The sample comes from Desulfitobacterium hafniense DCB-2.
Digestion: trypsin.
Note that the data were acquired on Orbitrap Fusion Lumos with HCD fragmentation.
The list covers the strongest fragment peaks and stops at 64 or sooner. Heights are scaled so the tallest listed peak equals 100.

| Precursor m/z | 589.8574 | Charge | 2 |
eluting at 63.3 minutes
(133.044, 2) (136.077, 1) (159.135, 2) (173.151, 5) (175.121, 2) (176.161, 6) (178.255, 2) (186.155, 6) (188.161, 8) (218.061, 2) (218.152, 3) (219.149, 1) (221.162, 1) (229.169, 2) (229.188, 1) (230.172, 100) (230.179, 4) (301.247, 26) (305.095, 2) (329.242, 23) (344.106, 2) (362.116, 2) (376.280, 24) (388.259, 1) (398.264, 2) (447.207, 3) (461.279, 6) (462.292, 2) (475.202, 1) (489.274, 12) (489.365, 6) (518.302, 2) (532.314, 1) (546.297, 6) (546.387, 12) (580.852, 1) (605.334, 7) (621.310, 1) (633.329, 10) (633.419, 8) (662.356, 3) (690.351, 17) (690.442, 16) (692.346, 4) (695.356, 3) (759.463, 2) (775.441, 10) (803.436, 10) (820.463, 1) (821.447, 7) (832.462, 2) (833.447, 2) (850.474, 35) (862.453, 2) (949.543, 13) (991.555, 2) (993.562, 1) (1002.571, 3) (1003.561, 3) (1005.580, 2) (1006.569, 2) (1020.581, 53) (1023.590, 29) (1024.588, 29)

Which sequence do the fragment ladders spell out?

Given a precursor m/z of 589.8574 and a charge of 2+, the neutral mass equals 1177.700 Da.

For the y series, read from the C-terminus and start from water plus a proton (19.018):
y1 376.280: +357.262 = K(+229.16)
y2 489.365: +113.085 = L/I
y3 546.387: +57.022 = G
y4 633.419: +87.032 = S
y5 690.442: +57.023 = G
y6 850.474: +160.032 = C(+57.02)
Remainder from the last y ion to MH+: 328.23 = V with the terminal +229.16

The b series goes from the N-terminus, and its starting value is a proton (1.007):
b1 329.242: +328.235 = V with the terminal +229.16
b2 489.274: +160.032 = C(+57.02)
b3 546.297: +57.023 = G
b4 633.329: +87.032 = S
b5 690.351: +57.022 = G
b6 803.436: +113.085 = L/I
MH+ - H2O - last b ion: 357.26 = K(+229.16)

Answer: the peptide is [TMT6plex]-VC[Carbamidomethyl]GSGLK[TMT6plex], with calculated mass 1177.689 Da. Telling L from I takes more than these masses.

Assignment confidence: 99%
Ion assignments: C(cam) immonium (133.044), cleaved tag (230.172), a(1) (301.247), int(C[Carbamidomethyl]GS) (305.095), b(1) (329.242), int(C[Carbamidomethyl]GSG) (362.116), y(1) (376.280), a(2) (461.279), b(2) (489.274), y(2) (489.365), a(3) (518.302), b(3) (546.297), y(3) (546.387), p-H2O^2 (580.852), a(4) (605.334), b(4) (633.329), y(4) (633.419), a(5) (662.356), b(5) (690.351), y(5) (690.442), a(6) (775.441), b(6) (803.436), y(6)-H2O (832.462), y(6)-NH3 (833.447), y(6) (850.474)